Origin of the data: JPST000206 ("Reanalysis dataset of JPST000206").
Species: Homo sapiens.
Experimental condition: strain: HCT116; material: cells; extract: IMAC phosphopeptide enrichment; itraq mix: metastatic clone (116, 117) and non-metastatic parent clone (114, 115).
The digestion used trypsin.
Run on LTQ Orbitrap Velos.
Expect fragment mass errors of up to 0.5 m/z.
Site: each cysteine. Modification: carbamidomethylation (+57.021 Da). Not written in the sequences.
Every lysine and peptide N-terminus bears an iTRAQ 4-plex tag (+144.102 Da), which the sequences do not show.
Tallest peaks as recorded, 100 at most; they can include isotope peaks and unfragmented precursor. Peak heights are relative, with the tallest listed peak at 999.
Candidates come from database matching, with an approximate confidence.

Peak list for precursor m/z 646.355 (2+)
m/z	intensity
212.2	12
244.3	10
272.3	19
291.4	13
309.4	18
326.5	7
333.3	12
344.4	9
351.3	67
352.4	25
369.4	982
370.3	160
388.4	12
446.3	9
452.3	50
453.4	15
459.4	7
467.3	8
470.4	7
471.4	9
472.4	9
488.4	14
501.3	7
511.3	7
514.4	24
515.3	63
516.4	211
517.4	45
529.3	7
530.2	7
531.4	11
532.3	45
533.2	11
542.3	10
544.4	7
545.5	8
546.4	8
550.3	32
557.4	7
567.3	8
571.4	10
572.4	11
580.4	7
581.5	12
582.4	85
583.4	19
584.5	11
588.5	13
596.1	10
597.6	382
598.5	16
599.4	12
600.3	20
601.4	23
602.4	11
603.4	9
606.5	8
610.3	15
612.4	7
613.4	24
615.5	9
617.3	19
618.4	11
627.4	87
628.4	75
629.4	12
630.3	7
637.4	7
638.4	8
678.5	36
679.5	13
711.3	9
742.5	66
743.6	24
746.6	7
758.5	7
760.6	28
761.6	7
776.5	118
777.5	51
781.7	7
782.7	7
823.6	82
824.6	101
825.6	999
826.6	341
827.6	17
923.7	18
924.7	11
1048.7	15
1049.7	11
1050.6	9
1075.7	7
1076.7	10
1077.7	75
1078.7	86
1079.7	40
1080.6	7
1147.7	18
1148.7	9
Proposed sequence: VKPET[Phospho]PPR
Estimated confidence: confident
Other candidates: none in contention
Modified residues: phosphorylation on T5
Intensity explained: 71%
Bond coverage: 4 of 7
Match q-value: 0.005
Species: Homo sapiens
Order not fixed by the main ion series: V1-K2, P6-R8
Peaks accounted for: 351.3 y3-H2O, 369.4 y3, 370.3 y3 13C, 452.3 y4-H3PO4, 453.4 y4-H3PO4 13C, 516.4 b2, 517.4 b2 13C, 532.3 y4-H2O, 550.3 y4, 597.6 parent-H3PO4++, 613.4 b3, 678.5 y6-H3PO4, 679.5 y6-H3PO4 13C, 742.5 b4, 743.6 b4 13C, 776.5 y6, 777.5 y6 13C, 825.6 b5-H3PO4, 826.6 b5-H3PO4 13C